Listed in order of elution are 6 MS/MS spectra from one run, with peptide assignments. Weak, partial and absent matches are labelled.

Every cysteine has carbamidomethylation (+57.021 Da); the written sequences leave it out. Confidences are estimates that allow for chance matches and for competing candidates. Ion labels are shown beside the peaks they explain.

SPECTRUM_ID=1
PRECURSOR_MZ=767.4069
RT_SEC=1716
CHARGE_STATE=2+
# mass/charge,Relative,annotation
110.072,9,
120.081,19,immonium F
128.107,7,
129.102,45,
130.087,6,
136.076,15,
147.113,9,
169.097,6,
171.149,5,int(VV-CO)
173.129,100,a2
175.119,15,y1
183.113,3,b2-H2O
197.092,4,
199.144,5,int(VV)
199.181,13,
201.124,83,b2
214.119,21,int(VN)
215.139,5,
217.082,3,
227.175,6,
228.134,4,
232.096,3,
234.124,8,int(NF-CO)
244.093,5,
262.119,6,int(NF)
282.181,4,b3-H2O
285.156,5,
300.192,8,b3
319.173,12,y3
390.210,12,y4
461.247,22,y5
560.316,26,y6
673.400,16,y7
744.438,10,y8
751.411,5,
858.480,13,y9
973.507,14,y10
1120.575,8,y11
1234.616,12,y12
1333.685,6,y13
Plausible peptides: {"TVVNFDNAIVAAGSR": "very strong"}
Chemical formula: C66H108N20O22
Calculated mass: 1532.7947 Da
Precursor error: +3.0 ppm
Bond coverage: 12 of 14
Source protein: Dihydrolipoyl dehydrogenase (lpdA, A0A191W1L6)
Position in protein: 134-148
Organism: Vibrio anguillarum
Order taken from the database: T1-V2, G13-S14

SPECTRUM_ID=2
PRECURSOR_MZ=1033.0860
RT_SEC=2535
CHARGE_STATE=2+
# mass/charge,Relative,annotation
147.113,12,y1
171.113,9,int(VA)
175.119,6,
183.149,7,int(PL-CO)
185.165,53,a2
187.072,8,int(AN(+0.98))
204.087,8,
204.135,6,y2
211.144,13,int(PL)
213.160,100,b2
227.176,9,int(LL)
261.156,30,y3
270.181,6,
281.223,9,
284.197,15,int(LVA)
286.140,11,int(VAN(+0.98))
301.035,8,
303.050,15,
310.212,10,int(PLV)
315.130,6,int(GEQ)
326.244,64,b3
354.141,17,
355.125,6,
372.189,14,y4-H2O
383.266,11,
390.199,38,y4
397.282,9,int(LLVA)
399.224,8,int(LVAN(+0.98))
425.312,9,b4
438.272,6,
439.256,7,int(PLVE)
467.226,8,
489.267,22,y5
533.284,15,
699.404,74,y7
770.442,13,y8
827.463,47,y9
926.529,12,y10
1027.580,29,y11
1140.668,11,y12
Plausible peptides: {"VLLVAN(+0.98)GEQITVGAPLVEGGK": "moderate", "VLLVANGEQ(+0.98)ITVGAPLVEGGK": "very weak"}
The site of the modification is ambiguous.
Source protein: Large ribosomal subunit protein bL21 (rplU, A0A191W197)
Position in protein: 38-58
Organism: Vibrio anguillarum

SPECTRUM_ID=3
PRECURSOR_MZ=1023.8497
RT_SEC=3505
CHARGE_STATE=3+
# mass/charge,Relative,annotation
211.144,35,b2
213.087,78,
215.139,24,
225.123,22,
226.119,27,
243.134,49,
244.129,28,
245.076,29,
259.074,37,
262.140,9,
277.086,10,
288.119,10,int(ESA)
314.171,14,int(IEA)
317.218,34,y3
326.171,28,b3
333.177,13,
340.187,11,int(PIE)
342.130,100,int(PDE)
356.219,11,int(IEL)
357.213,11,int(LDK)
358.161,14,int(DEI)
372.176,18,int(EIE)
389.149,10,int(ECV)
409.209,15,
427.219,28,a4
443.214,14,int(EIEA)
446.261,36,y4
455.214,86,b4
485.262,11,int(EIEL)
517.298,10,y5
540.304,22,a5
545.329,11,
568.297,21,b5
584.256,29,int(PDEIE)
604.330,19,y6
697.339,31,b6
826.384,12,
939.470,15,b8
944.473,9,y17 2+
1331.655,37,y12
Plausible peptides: {"LPDEIELEIEAELDKPIECVESAELGK at M+1": "strong"}
Chemical formula: C133H218N30O50S
Calculated mass: 3067.5159 Da
Bond coverage: 12 of 26
Source protein: Phosphoglucosamine mutase (glmM, A0A289G9L4)
Position in protein: 122-148
Organism: Vibrio anguillarum
Order taken from the database: L1-P2, L7-E8, I9-E10, A11-K15, P16-E21, L25-K27

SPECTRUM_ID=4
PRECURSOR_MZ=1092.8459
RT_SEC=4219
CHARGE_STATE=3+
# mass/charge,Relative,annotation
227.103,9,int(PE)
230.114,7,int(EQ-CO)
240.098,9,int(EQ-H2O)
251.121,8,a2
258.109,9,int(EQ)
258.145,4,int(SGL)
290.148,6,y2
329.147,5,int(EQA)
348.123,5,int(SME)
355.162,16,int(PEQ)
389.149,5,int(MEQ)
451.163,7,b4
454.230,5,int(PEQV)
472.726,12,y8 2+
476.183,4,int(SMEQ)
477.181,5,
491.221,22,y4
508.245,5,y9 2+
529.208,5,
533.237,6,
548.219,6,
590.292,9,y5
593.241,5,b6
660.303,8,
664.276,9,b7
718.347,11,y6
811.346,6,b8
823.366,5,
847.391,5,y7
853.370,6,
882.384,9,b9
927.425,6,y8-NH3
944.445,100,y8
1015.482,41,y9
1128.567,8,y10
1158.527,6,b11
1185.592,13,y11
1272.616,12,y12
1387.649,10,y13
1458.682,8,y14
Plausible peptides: {"FMGDAAAFAYLSMEQAIADSGLAPEQVSNDR at M+1": "very strong"}
Chemical formula: C141H215N37O49S2
Calculated mass: 3274.4911 Da
Bond coverage: 18 of 30
Order taken from the database: F1-D4, Y10-L11, S12-I17, S28-N29, D30-R31

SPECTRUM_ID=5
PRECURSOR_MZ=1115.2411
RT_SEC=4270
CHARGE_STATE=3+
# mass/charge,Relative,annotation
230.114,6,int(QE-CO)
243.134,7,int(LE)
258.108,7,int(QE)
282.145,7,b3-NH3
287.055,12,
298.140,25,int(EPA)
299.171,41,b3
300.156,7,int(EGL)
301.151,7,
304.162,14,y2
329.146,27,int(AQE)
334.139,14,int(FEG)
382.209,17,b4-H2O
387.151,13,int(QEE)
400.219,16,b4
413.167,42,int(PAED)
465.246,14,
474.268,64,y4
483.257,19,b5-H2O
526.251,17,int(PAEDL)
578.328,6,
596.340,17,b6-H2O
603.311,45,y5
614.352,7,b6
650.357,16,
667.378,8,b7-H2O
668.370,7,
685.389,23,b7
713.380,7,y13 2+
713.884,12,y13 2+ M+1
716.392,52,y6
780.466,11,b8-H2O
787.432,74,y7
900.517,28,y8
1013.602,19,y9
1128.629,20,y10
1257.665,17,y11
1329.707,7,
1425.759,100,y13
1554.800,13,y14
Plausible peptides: {"NALTTIALAQEESFEGLEPAEDLLALEGLER at M+1": "very strong"}
Chemical formula: C146H236N36O53
Calculated mass: 3341.6878 Da
Bond coverage: 15 of 30
Source protein: Transcription termination/antitermination protein NusA (nusA, A0A191W1R1)
Position in protein: 412-442
Organism: Vibrio anguillarum
Order taken from the database: N1-L3, T5-I6, L8-L17, P19-A20, G28-L29, E30-R31

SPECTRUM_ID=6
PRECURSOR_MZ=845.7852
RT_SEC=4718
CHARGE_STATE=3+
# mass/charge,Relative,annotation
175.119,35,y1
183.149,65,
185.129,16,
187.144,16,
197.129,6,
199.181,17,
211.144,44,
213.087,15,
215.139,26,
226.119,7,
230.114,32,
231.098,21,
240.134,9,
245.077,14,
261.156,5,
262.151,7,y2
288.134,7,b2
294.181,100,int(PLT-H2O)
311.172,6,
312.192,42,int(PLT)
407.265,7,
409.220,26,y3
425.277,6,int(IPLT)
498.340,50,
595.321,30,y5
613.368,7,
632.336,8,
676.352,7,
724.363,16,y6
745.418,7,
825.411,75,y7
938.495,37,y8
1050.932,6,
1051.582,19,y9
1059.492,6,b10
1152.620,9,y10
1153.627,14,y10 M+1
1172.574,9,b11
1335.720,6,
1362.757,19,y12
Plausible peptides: {"WTGINALDMGIPLTLITESVFSR at M+1": "very strong"}
Chemical formula: C115H184N28O34S
Calculated mass: 2533.3250 Da
Bond coverage: 12 of 22
Source protein: 6-phosphogluconate dehydrogenase, decarboxylating (gnd, A0AAW4ALD8)
Position in protein: 265-287
Organism: Vibrio anguillarum
Order taken from the database: W1-T2, G3-G10, P12-L13, S19-V20

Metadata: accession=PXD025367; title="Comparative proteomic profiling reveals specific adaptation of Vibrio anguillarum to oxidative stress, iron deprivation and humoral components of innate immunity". The specimen is from Vibrio anguillarum. Proteolysis: trypsin. The measurements used Q Exactive as the mass spectrometer and HCD for fragmentation.